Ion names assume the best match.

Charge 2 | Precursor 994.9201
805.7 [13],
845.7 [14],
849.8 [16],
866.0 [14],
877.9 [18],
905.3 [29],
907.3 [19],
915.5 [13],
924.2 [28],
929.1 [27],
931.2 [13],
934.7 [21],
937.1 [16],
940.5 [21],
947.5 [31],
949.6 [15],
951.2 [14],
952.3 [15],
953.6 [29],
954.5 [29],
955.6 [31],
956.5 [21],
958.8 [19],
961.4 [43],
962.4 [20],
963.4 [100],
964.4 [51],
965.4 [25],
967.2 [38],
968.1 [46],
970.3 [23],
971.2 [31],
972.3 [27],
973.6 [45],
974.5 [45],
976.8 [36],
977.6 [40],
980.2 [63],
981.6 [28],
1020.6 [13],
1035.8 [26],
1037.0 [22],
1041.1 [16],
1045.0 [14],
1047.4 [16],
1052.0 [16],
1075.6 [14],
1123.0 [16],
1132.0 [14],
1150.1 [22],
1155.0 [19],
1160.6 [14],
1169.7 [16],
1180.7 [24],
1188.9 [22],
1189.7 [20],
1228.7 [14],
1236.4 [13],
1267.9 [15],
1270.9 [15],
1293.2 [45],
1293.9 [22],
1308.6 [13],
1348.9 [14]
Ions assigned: 1308.6 (y11), 1180.7 (b9 or y10)
Sequences that fit: {"EKLM[+15.9949]YQWANSDDDDSR": 0.90}
Elemental formula: C82H121N23O33S
Monoisotopic mass: 1987.8218 Da
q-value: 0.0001
Order not fixed by the main ion series: E1-Y5, Q6-R16

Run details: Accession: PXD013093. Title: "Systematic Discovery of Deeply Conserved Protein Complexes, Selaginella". Species of origin: Selaginella moellendorffii. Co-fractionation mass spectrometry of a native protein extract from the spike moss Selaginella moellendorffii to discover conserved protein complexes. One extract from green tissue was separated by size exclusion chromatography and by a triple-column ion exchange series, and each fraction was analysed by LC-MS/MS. Sample conditions: run type: fraction series; material: green tissue; extract: native protein extract, size exclusion chromatography; fraction: SEC fraction 26. Peptides were generated by digestion with trypsin. The measurements were made on Orbitrap Fusion Lumos. Fragment tolerance: 0.5 m/z.